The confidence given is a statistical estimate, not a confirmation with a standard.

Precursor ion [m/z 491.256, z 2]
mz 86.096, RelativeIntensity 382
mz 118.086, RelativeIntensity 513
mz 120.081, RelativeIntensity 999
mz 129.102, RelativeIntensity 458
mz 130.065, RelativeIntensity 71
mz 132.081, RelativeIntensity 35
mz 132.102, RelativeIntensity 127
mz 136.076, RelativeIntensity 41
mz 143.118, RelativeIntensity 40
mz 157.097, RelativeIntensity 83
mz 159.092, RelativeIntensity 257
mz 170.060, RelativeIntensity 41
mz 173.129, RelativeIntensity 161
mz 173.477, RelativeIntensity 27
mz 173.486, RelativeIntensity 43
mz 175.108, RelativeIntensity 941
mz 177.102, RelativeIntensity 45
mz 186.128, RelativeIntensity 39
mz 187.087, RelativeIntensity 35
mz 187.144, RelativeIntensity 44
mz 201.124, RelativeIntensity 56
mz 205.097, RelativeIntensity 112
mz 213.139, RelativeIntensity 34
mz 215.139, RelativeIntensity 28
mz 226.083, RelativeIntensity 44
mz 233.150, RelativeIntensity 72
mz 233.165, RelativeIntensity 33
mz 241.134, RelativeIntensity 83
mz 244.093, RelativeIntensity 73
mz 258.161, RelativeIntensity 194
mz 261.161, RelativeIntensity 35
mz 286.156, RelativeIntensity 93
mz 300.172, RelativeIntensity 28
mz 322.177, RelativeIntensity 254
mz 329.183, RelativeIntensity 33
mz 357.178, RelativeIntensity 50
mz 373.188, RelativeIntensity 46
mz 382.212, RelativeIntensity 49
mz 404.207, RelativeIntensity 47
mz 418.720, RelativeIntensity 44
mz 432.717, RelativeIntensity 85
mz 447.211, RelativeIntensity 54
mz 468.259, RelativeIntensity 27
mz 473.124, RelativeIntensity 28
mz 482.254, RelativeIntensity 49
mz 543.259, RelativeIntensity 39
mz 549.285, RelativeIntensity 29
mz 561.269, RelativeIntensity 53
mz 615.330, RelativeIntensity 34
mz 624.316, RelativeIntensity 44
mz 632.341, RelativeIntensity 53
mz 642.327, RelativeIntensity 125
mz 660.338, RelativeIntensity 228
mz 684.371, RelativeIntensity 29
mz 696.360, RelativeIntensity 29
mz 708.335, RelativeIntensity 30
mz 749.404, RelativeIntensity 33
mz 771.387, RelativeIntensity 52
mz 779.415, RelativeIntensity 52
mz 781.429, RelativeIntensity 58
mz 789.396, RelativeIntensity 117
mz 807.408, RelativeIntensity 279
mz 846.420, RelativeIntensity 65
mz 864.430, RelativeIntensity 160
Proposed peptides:
1) WVSSSLFGV: 0.99
Elemental formula: C47H68N10O13
Cleavages seen: 5 of 8
Protein: PRELI domain-containing protein 1, mitochondrial (PRELID1, Q9Y255)
Position in protein: 131-139
Observed mass: 980.497 Da
Order taken from the database: W1-V2, S4-L6
Annotated peaks:
- imm L/I, 86.096
- y1, 118.086
- imm F, 120.081
- y2-H2O, 157.097
- imm W, 159.092
- int(SL-CO), 173.129
- y2, 175.108
- int(FG-CO), 177.102
- int(SL), 201.124
- int(FG), 205.097
- int(LF-CO), 233.165
- a2, 258.161
- int(LF), 261.161
- b2, 286.156
- y3, 322.177
- b3, 373.188
- precursor-H2O++, 482.254
- a6, 632.341
- b6-H2O, 642.327
- b6, 660.338
- y7, 696.360
- a7, 779.415
- b7-H2O, 789.396
- b7, 807.408
- b8-H2O, 846.420
- b8, 864.430

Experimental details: The sample under study is from Homo sapiens. Sample details: run type: fraction series; strain: SK-N-MC expressing HLA-A*02:01; material: cells; health: Ewing sarcoma; treatment: interferon gamma; dose: 100 IU/mL; time: 24 h; extract: HLA class I peptides (bb7.2 immunoprecipitation); fraction: 2. The experiment did not involve protease digestion of the sample. Spectra from Orbitrap Fusion, fragmentation method HCD.